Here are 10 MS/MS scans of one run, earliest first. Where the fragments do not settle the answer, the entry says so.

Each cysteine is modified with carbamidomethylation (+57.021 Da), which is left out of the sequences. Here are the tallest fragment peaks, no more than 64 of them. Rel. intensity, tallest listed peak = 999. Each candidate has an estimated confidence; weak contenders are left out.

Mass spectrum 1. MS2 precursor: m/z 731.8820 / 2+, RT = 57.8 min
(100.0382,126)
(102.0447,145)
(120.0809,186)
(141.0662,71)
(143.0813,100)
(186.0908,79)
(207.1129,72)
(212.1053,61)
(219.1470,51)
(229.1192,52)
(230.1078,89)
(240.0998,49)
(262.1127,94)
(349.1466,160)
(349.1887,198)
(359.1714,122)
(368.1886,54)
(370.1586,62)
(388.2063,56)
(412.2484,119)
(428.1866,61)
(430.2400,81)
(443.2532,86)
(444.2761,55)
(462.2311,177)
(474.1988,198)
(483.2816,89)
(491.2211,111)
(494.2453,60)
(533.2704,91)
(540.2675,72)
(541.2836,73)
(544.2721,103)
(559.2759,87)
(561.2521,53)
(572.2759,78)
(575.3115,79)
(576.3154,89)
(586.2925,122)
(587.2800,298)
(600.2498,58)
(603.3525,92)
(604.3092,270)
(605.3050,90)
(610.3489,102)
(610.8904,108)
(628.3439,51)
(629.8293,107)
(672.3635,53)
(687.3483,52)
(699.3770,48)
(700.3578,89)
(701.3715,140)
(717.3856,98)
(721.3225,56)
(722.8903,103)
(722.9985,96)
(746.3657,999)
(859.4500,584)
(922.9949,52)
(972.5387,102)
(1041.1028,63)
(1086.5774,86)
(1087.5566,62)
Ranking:
1) AASFNIIPSS[Formyl]TGAAK (very low)
2) AASFNIIPSST[Formyl]GAAK (very low)
3) AASFNIIPS[Formyl]STGAAK (very low)
Peak annotations (best match): 120.0809 [immonium F], 143.0813 [b_2], 212.1053 [b_3-H2O], 359.1714 [b_4-H2O], 462.2311 [internal SFNI], 474.1988 [b_5-NH3], 491.2211 [b_5], 544.2721 [y_6-H2O], 576.3154 [a_6], 586.2925 [b_6-H2O], 587.2800 [b_6-NH3], 604.3092 [b_6], 687.3483 [y_14-H2O^2+], 699.3770 [b_7-H2O], 700.3578 [b_7-NH3], 717.3856 [b_7], 746.3657 [y_8], 859.4500 [y_9], 972.5387 [y_10], 1086.5774 [y_11]

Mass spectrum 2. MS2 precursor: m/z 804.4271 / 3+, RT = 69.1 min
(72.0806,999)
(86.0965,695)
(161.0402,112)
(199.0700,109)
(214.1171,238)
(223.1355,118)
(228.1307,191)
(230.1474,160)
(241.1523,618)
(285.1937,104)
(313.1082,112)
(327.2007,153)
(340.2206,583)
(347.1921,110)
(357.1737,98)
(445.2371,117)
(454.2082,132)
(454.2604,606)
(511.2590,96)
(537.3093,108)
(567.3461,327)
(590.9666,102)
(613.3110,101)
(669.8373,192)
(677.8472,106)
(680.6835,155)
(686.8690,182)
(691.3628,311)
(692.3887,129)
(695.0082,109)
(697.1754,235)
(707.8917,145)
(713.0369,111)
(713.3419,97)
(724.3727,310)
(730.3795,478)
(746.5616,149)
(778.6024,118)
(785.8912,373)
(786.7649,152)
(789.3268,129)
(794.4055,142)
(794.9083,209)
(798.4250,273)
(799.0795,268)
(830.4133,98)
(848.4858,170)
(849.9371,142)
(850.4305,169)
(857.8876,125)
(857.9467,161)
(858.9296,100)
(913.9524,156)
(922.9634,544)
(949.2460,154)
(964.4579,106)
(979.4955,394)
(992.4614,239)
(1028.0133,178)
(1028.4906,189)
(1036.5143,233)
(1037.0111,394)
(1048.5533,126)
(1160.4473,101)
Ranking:
1) [Formyl]-VLVNIEQQSPDIAQGVHGHLTK (low)
Peak annotations: 72.0806 [immonium V], 86.0965 [immonium L/I], 214.1171 [internal VN], 228.1307 [internal NI], 230.1474 [y_2-H2O], 241.1523 [b_2], 327.2007 [internal LVN], 340.2206 [b_3], 357.1737 [internal NIE], 454.2604 [b_4], 537.3093 [y_5-H2O], 567.3461 [b_5], 677.8472 [y_13-H2O^2+], 686.8690 [y_13^2+], 692.3887 [y_6], 724.3727 [y_20^3+], 730.3795 [y_14^2+], 785.8912 [y_15-NH3^2+], 794.4055 [y_15^2+], 794.9083 [y_15^2+ 13C], 798.4250 [precursor-H2O^3+], 848.4858 [y_8], 849.9371 [y_16-NH3^2+], 913.9524 [y_17-H2O^2+], 922.9634 [y_17^2+], 979.4955 [y_18^2+], 1028.0133 [y_19-NH3^2+], 1036.5143 [y_19^2+], 1037.0111 [y_19^2+ 13C]

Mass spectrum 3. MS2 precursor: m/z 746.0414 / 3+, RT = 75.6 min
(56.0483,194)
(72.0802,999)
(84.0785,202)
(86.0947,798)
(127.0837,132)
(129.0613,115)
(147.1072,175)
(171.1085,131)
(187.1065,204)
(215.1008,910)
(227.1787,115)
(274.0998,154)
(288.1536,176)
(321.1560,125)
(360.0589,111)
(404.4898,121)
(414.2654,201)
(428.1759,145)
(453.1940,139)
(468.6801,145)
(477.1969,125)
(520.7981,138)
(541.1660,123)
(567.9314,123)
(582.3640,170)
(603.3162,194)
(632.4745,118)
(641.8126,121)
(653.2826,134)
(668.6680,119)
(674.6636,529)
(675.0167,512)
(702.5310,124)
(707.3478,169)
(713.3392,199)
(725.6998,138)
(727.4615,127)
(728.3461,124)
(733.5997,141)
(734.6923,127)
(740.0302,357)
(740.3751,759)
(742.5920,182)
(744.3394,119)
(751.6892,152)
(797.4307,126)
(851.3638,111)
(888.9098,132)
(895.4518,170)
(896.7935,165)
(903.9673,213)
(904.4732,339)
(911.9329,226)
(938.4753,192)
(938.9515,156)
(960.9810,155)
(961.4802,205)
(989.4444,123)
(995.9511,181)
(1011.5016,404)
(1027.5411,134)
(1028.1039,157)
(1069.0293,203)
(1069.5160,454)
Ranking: no peptide assigned

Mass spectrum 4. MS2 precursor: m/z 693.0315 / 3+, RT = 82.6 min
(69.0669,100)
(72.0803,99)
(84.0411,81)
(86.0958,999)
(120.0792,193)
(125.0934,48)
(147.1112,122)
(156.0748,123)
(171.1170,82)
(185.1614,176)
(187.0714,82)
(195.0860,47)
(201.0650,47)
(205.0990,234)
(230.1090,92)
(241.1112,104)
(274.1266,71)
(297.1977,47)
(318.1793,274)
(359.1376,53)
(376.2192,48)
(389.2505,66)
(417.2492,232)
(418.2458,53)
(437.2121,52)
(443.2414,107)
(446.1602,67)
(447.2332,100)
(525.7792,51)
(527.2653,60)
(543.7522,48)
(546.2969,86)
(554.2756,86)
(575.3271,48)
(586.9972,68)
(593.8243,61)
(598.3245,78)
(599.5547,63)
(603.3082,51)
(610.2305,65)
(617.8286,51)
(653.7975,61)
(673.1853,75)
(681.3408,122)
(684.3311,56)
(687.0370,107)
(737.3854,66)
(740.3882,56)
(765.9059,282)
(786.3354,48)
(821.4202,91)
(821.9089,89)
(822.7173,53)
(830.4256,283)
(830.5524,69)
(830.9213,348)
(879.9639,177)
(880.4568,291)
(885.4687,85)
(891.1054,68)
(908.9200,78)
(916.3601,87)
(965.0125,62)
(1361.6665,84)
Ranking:
1) FGIVEGLM[Oxidation]T[Formyl]TVHSITATQK (low)
2) FGIVEGLM[Oxidation]TT[Formyl]VHSITATQK (low)
Peak annotations (best match): 72.0803 [immonium V], 86.0958 [immonium L/I], 120.0792 [immonium F], 147.1112 [y_1], 187.0714 [internal EG], 205.0990 [b_2], 318.1793 [b_3], 376.2192 [y_3], 417.2492 [b_4], 443.2414 [y_8^2+], 546.2969 [b_5], 603.3082 [b_6], 681.3408 [y_12^2+], 821.9089 [y_15-H2O^2+], 830.9213 [y_15^2+], 880.4568 [y_16^2+], 885.4687 [y_8], 1361.6665 [y_12]

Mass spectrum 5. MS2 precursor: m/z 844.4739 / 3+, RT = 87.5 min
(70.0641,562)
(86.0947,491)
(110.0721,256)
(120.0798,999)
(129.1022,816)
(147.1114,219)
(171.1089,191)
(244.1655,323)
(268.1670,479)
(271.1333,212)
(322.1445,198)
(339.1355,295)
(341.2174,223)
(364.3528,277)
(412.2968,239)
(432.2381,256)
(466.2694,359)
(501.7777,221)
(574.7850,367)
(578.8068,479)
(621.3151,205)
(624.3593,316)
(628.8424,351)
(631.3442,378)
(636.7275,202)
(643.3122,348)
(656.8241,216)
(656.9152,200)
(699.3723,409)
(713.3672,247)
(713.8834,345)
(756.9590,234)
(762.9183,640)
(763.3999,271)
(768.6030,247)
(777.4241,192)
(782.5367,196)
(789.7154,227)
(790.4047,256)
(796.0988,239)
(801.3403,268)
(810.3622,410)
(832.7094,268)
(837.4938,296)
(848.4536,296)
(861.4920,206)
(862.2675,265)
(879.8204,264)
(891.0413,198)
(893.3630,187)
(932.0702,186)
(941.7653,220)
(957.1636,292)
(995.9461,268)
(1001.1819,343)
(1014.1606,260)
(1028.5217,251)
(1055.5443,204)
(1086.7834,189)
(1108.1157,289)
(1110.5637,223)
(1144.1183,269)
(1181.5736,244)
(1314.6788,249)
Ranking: no peptide assigned

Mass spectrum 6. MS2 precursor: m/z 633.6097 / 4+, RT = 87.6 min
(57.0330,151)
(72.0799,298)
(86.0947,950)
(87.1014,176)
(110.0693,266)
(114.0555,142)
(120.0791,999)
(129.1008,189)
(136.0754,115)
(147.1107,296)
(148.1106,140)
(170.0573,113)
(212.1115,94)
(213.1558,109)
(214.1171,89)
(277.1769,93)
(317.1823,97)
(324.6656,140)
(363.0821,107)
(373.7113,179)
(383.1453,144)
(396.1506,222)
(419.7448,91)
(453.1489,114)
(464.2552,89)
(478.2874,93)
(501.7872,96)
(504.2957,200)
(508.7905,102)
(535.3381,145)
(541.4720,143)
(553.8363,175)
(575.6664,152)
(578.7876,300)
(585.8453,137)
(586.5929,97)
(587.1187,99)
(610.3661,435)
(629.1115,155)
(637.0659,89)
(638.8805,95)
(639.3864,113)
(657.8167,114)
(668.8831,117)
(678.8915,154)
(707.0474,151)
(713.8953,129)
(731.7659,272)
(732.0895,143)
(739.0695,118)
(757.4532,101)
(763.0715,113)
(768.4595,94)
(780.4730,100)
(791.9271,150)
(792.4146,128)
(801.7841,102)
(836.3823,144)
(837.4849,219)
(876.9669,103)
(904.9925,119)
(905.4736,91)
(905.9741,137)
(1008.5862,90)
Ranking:
1) [Formyl]-YFGLDKPGLHVGIVGLGGLGHVAVK (fairly high)
Modifications: formylation on the N-terminus
Formula: C119H187N31O30
Calculated mass: 2530.4060 Da
Bond coverage: 14 of 24
Residues whose order the peaks leave open: L4-H10, G12-I13, G15-L16, H21-V22, A23-V24
Peak annotations: 72.0799 [immonium V], 86.0947 [immonium L/I], 110.0693 [immonium H], 120.0791 [immonium F], 129.1008 [y_1-H2O], 136.0754 [immonium Y], 147.1107 [y_1], 277.1769 [y_5^2+], 396.1506 [b_3], 504.2957 [y_11^2+], 553.8363 [y_12^2+], 578.7876 [b_10^2+], 585.8453 [y_24^4+], 610.3661 [y_6], 629.1115 [precursor-H2O^4+], 638.8805 [y_14^2+], 639.3864 [y_14^2+ 13C], 731.7659 [y_23^3+], 739.0695 [b_22^3+], 780.4730 [y_8], 837.4849 [y_9], 904.9925 [b_18^2+]

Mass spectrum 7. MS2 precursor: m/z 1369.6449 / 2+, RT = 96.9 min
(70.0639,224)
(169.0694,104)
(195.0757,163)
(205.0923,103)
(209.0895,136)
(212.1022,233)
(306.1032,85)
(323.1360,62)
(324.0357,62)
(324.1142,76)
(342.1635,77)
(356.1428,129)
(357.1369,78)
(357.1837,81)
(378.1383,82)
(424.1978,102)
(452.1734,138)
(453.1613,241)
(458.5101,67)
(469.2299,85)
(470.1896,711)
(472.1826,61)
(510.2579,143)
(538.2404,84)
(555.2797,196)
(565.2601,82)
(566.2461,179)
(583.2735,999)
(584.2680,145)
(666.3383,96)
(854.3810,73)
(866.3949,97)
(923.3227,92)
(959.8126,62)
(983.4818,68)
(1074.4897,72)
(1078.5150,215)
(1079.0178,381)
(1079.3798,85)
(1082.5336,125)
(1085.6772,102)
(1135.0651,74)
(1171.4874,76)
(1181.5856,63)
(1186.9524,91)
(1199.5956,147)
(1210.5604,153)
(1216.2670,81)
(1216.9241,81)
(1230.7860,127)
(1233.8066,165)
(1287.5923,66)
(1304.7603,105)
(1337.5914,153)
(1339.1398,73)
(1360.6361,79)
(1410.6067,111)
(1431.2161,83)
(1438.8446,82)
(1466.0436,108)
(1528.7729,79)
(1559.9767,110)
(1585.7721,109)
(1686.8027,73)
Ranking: not identified

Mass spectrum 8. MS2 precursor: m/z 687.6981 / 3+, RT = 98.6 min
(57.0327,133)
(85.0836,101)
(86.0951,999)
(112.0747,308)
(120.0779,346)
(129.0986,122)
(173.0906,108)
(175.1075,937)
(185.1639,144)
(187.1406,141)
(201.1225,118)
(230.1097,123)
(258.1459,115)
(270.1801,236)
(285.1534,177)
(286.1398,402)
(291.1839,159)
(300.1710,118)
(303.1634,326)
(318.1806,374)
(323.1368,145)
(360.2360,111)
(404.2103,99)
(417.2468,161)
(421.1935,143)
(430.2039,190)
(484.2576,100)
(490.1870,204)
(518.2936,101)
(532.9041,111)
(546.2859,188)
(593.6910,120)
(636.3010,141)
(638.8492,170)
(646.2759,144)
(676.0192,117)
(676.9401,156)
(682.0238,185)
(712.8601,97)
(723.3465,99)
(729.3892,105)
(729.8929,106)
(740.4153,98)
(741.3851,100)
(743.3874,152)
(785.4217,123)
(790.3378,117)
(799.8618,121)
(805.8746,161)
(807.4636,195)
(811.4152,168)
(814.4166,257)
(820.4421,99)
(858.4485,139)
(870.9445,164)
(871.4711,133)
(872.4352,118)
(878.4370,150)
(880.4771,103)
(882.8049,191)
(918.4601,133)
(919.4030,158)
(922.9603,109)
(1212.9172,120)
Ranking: not identified

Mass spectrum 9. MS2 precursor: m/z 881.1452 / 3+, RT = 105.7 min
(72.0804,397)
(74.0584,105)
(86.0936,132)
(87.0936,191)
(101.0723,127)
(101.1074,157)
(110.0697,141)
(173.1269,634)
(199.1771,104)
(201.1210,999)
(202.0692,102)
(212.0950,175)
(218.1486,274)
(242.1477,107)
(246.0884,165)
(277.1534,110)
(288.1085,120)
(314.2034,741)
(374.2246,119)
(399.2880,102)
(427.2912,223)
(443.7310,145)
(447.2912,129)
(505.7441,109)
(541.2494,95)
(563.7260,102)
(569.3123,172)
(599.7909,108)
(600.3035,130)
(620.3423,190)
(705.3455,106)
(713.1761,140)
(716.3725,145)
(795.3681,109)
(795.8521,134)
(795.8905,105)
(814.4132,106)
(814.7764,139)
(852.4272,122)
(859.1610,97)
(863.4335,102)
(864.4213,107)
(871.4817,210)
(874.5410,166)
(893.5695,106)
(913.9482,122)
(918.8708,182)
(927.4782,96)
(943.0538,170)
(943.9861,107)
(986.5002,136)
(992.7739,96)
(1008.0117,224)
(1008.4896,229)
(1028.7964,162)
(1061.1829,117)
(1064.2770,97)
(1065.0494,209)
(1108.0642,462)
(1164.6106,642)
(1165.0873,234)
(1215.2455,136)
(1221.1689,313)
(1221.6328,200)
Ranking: unknown

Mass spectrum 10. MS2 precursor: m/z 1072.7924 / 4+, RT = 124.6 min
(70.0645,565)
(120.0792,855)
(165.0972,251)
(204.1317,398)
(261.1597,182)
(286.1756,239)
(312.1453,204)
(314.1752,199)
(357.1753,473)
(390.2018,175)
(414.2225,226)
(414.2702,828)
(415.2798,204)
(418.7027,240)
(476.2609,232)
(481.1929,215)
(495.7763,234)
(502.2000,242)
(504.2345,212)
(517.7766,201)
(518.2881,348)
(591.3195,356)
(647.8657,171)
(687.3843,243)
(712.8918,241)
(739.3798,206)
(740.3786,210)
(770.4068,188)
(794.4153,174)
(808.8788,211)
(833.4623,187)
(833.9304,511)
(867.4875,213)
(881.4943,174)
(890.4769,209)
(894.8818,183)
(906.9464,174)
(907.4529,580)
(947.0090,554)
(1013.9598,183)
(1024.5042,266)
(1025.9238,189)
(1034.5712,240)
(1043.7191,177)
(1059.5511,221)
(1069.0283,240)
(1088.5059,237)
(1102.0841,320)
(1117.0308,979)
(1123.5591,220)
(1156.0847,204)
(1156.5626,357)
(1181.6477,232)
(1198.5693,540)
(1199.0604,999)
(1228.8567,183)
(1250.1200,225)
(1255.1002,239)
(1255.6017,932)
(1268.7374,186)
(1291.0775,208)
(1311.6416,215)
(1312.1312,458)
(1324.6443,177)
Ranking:
1) AAIRDPDPVVFLENELLYGESFPVSAEALDSSFCLPIGK and a sodium ion in place of a proton (+21.982 Da), position not fixed by the fragments (low)
Peak annotations: 70.0645 [immonium P], 120.0792 [immonium F], 204.1317 [y_2], 261.1597 [internal FL], 357.1753 [internal LEN], 390.2018 [internal FLE], 414.2702 [y_4], 517.7766 [b_10^2+], 591.3195 [b_11^2+], 647.8657 [b_12^2+], 687.3843 [y_6], 739.3798 [b_7], 808.8788 [y_15^2+], 833.9304 [b_15^2+], 890.4769 [b_16^2+], 906.9464 [y_17^2+], 947.0090 [b_17^2+], 1034.5712 [b_10], 1088.5059 [y_20^2+], 1117.0308 [y_21^2+], 1123.5591 [y_10], 1156.0847 [b_21-H2O^2+], 1156.5626 [b_21-NH3^2+], 1181.6477 [b_11], 1198.5693 [y_22^2+], 1199.0604 [y_22^2+ 13C], 1255.1002 [y_23^2+], 1311.6416 [y_24^2+]

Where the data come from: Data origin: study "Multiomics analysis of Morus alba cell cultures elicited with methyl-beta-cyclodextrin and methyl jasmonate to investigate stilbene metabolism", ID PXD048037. The sample derives from Morus alba. Sample details: material: suspension culture cells; extract: total protein, phenol extraction, tryptic digest; time: 72 h. Protease for the digest: trypsin. Fragmentation by CID; spectra measured on 6550 iFunnel Q-TOF LC/MS.